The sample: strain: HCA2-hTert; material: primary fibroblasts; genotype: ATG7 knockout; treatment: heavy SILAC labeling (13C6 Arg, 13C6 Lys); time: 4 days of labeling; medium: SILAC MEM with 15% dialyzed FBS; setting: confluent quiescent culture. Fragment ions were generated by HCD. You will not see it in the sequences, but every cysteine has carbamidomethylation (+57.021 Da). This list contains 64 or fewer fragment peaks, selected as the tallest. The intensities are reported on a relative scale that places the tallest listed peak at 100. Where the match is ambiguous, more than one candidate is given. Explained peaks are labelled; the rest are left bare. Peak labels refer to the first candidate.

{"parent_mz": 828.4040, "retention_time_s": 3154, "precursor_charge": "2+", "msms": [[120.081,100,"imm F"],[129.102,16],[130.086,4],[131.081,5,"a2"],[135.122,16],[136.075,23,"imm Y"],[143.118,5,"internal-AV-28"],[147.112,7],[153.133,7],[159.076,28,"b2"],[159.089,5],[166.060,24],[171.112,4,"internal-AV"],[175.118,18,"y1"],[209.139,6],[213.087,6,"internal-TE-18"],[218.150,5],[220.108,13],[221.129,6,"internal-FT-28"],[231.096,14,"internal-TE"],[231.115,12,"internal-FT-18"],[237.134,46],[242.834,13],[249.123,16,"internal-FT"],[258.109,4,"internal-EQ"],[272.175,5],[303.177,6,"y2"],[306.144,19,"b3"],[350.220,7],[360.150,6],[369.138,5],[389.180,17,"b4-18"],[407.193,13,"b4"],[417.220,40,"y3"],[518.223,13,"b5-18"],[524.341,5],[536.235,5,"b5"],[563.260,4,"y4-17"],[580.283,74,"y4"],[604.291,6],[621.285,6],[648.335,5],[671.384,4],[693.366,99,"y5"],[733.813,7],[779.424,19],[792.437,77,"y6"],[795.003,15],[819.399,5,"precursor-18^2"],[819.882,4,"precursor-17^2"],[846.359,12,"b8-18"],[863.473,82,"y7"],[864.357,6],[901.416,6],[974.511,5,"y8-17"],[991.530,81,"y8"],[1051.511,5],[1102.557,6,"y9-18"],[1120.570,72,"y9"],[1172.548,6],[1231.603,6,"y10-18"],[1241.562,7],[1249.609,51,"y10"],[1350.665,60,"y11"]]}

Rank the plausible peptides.
SAFTEEQAVLYNQR [almost certain, 99%]

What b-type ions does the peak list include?
b2, b3, b4 and b5.

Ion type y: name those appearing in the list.
y1, y2, y3, y4, y5, y6, y7, y8, y9, y10 and y11.

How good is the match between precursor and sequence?
m/z calculated: 828.4048. Resulting error: -1.0 ppm.